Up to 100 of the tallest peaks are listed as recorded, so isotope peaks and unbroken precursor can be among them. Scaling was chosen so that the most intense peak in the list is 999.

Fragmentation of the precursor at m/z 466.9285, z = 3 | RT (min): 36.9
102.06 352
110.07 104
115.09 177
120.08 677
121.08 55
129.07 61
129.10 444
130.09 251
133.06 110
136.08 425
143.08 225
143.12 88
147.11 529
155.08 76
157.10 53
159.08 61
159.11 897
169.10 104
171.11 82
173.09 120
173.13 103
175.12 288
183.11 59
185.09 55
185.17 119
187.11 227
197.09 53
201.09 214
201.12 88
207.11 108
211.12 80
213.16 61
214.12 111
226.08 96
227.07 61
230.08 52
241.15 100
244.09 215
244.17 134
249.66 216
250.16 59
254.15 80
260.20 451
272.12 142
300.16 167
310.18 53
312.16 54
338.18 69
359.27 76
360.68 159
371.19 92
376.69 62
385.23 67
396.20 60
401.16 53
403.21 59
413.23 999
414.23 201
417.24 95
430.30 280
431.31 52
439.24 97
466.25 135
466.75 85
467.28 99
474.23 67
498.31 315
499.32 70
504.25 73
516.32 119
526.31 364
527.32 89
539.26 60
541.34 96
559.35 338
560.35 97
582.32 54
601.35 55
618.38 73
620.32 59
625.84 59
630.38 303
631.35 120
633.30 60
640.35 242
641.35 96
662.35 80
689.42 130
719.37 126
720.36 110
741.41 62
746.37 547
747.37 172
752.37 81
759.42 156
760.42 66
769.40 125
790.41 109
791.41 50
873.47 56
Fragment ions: 147.11 [y1 +K]; 260.20 [y2 +I]; 359.27 [y3 +V]; 430.30 [y4 +A]; 559.35 [y5 +E]; 630.38 [y6 +A]; 759.42 [y7 +E]; 873.47 [y8 +N]; 413.23 [b4]; 207.11 [b4++]; 526.31 [b5 +I]; 640.35 [b6 +N]; 769.40 [b7 +E]; 129.10 [y1-H2O]; 130.09 [y1-NH3]; 541.34 [y5-H2O]; 211.12 [b2-NH3]; 396.20 [b4-NH3]; 752.37 [b7-NH3]; 376.69 [b7-NH3++]; 385.23 [a4]; 498.31 [a5]; 272.12 [internal AEA]; 300.16 [internal EAV]; 371.19 [internal AEAV]; 401.16 [internal EAEA]; 102.06 [immonium E]; 414.23 [b4 M+1]; 431.31 [y4 M+1]; 499.32 [a5 M+1]; 560.35 [y5 M+1]; 641.35 [b6 M+1]; 760.42 [y7 M+1]
Call: ARANINEAEAVIK
Confidence in the match: firm
Modified residues: none
Elemental formula: C59H103N19O20
Calculated monoisotopic mass: 1397.7627 Da
Precursor error: +0.7 ppm
Explained intensity: 44%
Species: Ectocarpus siliculosus

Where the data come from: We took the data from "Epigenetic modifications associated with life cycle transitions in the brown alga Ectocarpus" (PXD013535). Organism of origin: Ectocarpus siliculosus. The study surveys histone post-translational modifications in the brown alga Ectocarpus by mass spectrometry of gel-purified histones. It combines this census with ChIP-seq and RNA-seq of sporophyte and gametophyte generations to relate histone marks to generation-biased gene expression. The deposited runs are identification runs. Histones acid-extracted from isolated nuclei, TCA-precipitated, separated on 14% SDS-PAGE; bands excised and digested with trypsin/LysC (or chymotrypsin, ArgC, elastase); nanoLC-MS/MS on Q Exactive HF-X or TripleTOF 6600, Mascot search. Protease used: trypsin. Note that the data were acquired on Q Exactive HF-X with HCD fragmentation.